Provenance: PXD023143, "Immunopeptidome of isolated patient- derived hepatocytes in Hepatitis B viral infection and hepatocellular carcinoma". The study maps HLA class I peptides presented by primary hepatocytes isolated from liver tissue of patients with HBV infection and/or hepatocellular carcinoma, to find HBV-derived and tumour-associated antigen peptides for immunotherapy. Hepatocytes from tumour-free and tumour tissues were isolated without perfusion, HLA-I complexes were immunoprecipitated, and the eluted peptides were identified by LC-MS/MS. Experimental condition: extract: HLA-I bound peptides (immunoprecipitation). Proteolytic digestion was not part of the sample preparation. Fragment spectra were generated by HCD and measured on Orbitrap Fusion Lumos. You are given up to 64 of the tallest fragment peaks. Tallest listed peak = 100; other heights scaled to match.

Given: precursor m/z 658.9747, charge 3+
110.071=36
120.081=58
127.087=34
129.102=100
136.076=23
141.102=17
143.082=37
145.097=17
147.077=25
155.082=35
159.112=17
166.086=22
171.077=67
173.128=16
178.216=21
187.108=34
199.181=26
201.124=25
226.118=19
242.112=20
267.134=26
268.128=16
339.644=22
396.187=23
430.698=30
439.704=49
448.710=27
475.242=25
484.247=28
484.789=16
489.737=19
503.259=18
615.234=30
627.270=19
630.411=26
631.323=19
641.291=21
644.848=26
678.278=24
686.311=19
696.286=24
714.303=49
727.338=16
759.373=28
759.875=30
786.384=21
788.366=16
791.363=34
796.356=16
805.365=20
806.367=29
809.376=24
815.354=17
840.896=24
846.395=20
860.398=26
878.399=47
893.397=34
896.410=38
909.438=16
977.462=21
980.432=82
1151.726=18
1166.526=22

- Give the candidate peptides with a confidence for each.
  EGKEHDLSVSSDSTHVTF
Certainty: firm
Other contenders: none in contention

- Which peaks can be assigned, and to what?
  980.432 is y9, 120.081 is F immonium, 439.704 is b8-H2O^2+, 878.399 is b8-H2O, 896.410 is b8, 110.071 is H immonium, 791.363 is b7-H2O, 893.397 is y8, 187.108 is SV internal, 806.367 is y7, 448.710 is b8^2+, 267.134 is y2, 201.124 is LS internal, 696.286 is b6, 809.376 is b7, 678.278 is b6-H2O, 396.187 is b7-H2O^2+, 166.086 is y1, 339.644 is b6-H2O^2+, 1166.526 is y11, 977.462 is b9-H2O, 805.365 is b15^2+, 686.311 is b13^2+, 489.737 is b9-NH3^2+, 503.259 is y4, 159.112 is SV-CO internal, 796.356 is b15-H2O^2+, 788.366 is y7-H2O, 173.128 is LS-CO internal

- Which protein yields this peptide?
  Oxysterol-binding protein-related protein 8 (OSBPL8, Q9BZF1), residues 277 to 294.

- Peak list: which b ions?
  b6, b7, b8, b13 and b15.